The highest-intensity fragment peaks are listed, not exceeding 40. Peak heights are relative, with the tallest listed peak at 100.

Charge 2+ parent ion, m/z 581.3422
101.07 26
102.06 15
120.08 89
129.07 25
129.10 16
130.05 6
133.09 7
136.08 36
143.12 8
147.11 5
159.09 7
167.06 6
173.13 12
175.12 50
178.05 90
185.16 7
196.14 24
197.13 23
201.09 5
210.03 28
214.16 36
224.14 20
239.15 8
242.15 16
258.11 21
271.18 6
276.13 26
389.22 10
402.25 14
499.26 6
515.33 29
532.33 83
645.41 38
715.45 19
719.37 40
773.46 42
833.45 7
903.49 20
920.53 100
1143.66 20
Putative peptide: QLFQLPFIR
Match confidence: confident
Modifications: none | Theoretical neutral mass: 1160.6706 Da | Bonds covered: 5 of 8 | Source protein: non-specific serine/threonine protein kinase (Tb04.24M18.60, Q580Q4) | Measured neutral mass: 1160.670 Da | Order taken from the database: Q1-L2, P6-I8
Peak assignments:
101.07 26 a1
102.06 15 ?
120.08 89 imm F
129.07 25 ?
129.10 16 ?
130.05 6 ?
133.09 7 ?
136.08 36 ?
143.12 8 ?
147.11 5 ?
159.09 7 ?
167.06 6 ?
173.13 12 ?
175.12 50 y1
178.05 90 ?
185.16 7 ?
196.14 24 ?
197.13 23 ?
201.09 5 ?
210.03 28 ?
214.16 36 a2
224.14 20 b2-H2O
239.15 8 ?
242.15 16 b2
258.11 21 ?
271.18 6 y2-NH3
276.13 26 int FQ
389.22 10 b3
402.25 14 ?
499.26 6 b4-H2O
515.33 29 ?
532.33 83 y4
645.41 38 y5
715.45 19 ?
719.37 40 ?
773.46 42 y6
833.45 7 ?
903.49 20 ?
920.53 100 y7
1143.66 20 ?

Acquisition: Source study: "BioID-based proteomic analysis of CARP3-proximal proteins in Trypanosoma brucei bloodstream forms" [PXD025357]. Sample species: Trypanosoma brucei. Sample details: material: cells; time: bloodstream form. Protease used: trypsin. Spectra from Q Exactive. Charge deconvolution was applied to those fragments whose charge was readable.